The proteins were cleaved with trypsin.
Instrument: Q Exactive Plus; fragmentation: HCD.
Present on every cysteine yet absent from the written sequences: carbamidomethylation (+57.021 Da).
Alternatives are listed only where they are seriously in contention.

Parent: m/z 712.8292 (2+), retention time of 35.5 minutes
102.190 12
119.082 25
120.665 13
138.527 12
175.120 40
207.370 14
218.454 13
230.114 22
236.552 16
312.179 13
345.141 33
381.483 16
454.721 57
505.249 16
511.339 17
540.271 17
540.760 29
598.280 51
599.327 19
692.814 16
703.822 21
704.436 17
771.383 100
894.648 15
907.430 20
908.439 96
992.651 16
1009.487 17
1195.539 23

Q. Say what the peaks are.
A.
y1: 175.120
y2: 312.179
y5: 599.327
y7: 771.383
y8: 908.439
y8 2+: 454.721
y9: 1009.487
y9 2+: 505.249
y10 2+: 540.760
y11: 1195.539
y11 2+: 598.280
b2: 230.114
b3: 345.141
p-H2O 2+: 703.822

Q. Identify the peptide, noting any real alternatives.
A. TQDATHGN(+0.98)SLSHR (confidence 98%)

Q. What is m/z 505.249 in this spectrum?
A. m/z 505.249 is y9 2+: the last 9 residues (THGNSLSHR), charge 2+.